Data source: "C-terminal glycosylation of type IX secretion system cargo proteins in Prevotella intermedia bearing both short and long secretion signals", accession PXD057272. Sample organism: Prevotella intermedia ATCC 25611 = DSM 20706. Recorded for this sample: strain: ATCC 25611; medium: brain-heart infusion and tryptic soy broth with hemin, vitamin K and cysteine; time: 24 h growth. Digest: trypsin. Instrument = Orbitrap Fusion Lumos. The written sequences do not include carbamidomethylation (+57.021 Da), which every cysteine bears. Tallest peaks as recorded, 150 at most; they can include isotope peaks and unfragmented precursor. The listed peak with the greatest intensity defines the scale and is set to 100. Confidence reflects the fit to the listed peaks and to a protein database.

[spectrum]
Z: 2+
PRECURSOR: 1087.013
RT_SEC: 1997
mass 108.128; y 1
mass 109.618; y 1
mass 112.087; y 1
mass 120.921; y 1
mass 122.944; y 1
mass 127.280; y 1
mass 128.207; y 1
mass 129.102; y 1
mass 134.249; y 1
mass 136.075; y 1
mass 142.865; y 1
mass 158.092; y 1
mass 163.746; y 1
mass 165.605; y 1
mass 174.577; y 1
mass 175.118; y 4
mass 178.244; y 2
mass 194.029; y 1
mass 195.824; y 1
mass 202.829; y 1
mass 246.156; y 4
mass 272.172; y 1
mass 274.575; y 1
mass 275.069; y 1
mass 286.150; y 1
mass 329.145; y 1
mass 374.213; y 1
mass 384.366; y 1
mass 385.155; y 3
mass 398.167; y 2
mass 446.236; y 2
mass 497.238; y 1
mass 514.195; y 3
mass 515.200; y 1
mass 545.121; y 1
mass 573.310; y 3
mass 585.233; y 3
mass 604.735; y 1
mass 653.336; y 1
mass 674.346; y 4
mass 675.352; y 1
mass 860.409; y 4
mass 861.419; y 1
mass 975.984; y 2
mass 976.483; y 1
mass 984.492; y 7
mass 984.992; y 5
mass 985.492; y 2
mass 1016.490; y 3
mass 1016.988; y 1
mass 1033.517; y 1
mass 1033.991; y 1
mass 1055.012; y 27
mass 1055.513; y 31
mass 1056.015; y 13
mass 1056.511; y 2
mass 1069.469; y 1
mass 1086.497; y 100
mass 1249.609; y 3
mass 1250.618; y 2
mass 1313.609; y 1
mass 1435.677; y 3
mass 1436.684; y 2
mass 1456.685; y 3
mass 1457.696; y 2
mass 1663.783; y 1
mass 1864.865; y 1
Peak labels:
112.09 → imm R-NH3
158.09 → y1-NH3+
175.12 → y1+
246.16 → y2+
398.17 → b3+
446.24 → y4+
497.24 → b4+
653.34 → b5+
674.35 → y6+
675.35 → y6+ 13C
860.41 → y8+
861.42 → y8+ 13C
984.49 → y18-CH4SO++
984.99 → y18-CH4SO++ 13C
985.49 → y18-CH4SO++ 13C2
1016.49 → y18++
1016.99 → y18++ 13C
1055.01 → precursor-CH4SO++
1055.51 → precursor-CH4SO++ 13C
1056.02 → precursor-CH4SO++ 13C2
1056.51 → precursor-CH4SO++ 13C3
1249.61 → b11-CH4SO+
1250.62 → b11-CH4SO+ 13C
1313.61 → b11+
1435.68 → b13-CH4SO+
1436.68 → b13-CH4SO+ 13C
1456.69 → y14-CH4SO+
1457.70 → y14-CH4SO+ 13C
1663.78 → b15-CH4SO+
Proposed peptide: [Delta:H(2)C(2)]-DQQVRPSM[Oxidation]ITDADVEAEAR
Chance of being right: 0.85
Not ruled out: none close
Explained intensity: 49%
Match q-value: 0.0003
Precursor neutral mass: 2172.011 Da
Order not fixed by the main ion series: P6-D11, A12-D13, V14-E15, A16-E17